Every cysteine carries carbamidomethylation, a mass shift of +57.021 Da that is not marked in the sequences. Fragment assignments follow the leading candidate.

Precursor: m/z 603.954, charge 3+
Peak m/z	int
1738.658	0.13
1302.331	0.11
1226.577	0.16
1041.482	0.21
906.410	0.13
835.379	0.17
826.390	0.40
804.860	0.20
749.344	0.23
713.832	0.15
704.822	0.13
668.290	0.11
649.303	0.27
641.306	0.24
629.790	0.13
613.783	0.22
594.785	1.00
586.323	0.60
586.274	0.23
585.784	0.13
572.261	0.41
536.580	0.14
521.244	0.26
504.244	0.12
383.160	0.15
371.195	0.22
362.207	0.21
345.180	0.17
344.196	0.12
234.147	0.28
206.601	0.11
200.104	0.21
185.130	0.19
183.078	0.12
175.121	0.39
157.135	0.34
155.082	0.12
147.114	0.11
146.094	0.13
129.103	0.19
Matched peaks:
- y(7), 826.390
- y(1), 175.121
- a(2), 157.135
- y(12)++, 649.303
- y(9)++, 521.244
- y(5), 641.306
- y(14)++, 749.344
- y(11)++, 613.783
- y(9), 1041.482
- y(15)-NH3++, 804.860
- b(2), 185.130
- y(13)++, 713.832
- y(13)-H2O++, 704.822
- y(4), 504.244
Best candidate: LAQAEAGQSQGQHEAER (secure)
Explained intensity: 37%
Protein: Unconventional myosin-XVIIIa isoform X1 (LOC113493528, A0A7E5VGE2)
Residues: 1944-1960
Taxon: Trichoplusia ni
Measured neutral mass: 1808.840 Da
Residues whose order the peaks leave open: L1-A2, G7-Q8, S9-Q10, G11-Q12, E14-E16

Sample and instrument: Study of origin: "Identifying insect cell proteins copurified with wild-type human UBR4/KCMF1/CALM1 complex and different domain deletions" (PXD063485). Species sampled: Trichoplusia ni. Experimental condition: strain: High Five cells; material: purified recombinant human UBR4/KCMF1/CALM1 complex with copurified insect proteins; extract: HisTrap affinity and size-exclusion purification. Protease: trypsin. Which instrument and fragmentation? Orbitrap Exploris 480 and HCD.